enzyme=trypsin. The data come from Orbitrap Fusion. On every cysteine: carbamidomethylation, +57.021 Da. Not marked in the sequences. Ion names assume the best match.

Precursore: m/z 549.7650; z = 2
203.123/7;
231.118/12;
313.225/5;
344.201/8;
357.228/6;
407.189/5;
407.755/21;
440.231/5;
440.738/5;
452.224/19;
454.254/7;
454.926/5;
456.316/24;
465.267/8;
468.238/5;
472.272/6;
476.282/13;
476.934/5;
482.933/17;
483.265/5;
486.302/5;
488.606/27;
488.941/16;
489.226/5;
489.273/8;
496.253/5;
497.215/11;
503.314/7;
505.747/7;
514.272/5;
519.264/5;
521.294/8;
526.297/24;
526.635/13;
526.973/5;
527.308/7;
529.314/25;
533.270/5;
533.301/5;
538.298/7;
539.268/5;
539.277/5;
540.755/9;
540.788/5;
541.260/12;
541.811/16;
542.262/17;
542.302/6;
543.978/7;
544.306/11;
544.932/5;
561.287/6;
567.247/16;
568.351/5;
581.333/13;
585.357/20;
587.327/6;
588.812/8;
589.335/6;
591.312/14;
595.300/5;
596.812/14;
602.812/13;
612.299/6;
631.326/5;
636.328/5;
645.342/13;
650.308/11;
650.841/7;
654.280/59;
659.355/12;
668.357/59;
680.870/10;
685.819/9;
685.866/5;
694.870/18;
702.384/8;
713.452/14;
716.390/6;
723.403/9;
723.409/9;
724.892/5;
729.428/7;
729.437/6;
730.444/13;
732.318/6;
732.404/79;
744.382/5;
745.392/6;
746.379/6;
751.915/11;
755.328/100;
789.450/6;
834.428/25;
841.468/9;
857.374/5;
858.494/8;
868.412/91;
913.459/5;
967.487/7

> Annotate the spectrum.
| m/z | ion |
|---|---|
| 452.22 | y4 |
| 567.25 | y5 +D |
| 654.28 | y6 +S |
| 755.33 | y7 +T |
| 868.41 | y8 +I |
| 967.49 | y9 +V |
| 231.12 | b2 +MV |
| 344.20 | b3 +I |
| 514.27 | b5-H2O |
| 203.12 | a2 |
| 540.76 | parent-H2O++ |
| 541.26 | parent-NH3++ |

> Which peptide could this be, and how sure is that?
MVITSDGGYR
Chance of being right: 99%

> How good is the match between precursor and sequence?
The theoretical m/z is 549.7660, which gives an error of -1.9 ppm.

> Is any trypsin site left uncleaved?
It has none.

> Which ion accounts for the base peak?
Peak m/z 755.328 -> y7: the last 7 residues (TSDGGYR), charge 1+.